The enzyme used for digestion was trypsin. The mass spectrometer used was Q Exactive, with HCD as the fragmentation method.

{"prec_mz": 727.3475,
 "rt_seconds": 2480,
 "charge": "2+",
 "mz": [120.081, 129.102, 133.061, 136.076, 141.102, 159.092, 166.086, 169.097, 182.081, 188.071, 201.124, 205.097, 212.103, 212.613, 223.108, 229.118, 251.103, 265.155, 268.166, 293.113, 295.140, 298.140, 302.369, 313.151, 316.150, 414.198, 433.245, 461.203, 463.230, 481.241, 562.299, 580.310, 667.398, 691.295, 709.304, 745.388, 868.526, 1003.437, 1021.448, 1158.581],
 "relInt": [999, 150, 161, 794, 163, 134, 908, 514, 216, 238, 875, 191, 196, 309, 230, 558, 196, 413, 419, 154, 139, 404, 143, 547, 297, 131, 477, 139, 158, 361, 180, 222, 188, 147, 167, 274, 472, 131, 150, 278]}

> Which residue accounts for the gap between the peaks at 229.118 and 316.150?
They sit 87.032 apart, and that matches serine (S) (residue mass 87.032).

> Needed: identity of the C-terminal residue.
Phenylalanine (F)

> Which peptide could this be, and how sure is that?
DLSYETPNTPAVF
Assignment confidence: 0.99
Could also be: none

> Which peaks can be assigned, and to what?
F immonium at 120.081; Y immonium at 136.076; internal PA-CO at 141.102; y1 at 166.086; internal PA at 169.097; a2 at 201.124; internal PN at 212.103; internal SY-CO at 223.108; b2 at 229.118; internal SY at 251.103; y2 at 265.155; internal PAV at 268.166; internal YE at 293.113; internal TPN-H2O at 295.140; b3-H2O at 298.140; internal TPN at 313.151; b3 at 316.150; internal TPNT at 414.198; y4 at 433.245; b4-H2O at 461.203; internal PNTPA at 481.241; internal PNTPAV at 580.310; b6-H2O at 691.295; b6 at 709.304; y7 at 745.388; b9-H2O at 1003.437; b9 at 1021.448